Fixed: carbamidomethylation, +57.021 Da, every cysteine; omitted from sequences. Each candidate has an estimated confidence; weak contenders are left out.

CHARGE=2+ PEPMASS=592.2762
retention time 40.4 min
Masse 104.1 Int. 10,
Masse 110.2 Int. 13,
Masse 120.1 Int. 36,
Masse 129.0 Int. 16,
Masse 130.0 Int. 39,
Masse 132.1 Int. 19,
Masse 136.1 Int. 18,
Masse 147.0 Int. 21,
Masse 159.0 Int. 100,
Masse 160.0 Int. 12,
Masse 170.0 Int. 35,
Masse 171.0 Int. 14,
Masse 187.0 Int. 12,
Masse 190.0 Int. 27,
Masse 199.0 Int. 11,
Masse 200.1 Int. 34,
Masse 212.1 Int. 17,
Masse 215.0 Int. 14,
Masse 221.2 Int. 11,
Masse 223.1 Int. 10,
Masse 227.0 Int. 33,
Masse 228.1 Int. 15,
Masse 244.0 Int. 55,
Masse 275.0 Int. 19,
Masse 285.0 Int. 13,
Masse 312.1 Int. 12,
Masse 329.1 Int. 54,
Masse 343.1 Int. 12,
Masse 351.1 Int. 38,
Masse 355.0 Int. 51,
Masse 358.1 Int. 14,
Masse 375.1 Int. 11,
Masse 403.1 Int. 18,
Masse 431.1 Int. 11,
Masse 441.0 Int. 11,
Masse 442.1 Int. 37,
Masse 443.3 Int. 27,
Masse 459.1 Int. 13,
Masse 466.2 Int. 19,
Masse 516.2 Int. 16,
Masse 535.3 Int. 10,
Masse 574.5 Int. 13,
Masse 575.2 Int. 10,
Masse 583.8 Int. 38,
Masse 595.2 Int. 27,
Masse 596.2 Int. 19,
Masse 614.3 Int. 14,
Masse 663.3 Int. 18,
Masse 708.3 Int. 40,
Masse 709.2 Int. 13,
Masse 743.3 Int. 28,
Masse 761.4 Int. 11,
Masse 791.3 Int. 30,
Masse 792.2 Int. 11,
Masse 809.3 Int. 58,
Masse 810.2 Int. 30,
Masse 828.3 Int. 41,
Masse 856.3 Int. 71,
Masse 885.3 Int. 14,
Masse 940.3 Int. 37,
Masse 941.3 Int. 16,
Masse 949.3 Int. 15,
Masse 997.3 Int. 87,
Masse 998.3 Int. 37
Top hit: WGMTLEDGFK (0.99)
Modified residues: none
Molecular formula: C54H78N12O16S
Theoretical neutral mass: 1182.5379 Da
Backbone bonds with an ion: 8 of 9
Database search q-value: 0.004
Protein's organism: Homo sapiens
Specificity: one end was not made by the enzyme
Peak labels: {"147.0": "y1", "351.1": "y3", "466.2": "y4", "595.2": "y5", "708.3": "y6", "809.3": "y7", "940.3": "y8", "997.3": "y9", "244.0": "b2", "375.1": "b3", "129.0": "y1-H2O", "130.0": "y1-NH3", "791.3": "y7-H2O", "120.1": "F immonium", "709.2": "y6 isotope", "792.2": "y7-H2O isotope", "810.2": "y7 isotope", "941.3": "y8 isotope", "998.3": "y9 isotope"}

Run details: Material from Homo sapiens was analysed. Sample details: material: frozen kidney biopsy tissue; extract: IgG co-immunoprecipitation (protein G beads). Cleaved with trypsin. MS2 spectra: HCD, acquired on Orbitrap Fusion Lumos. The fragment scans are low resolution (about ±0.5 m/z).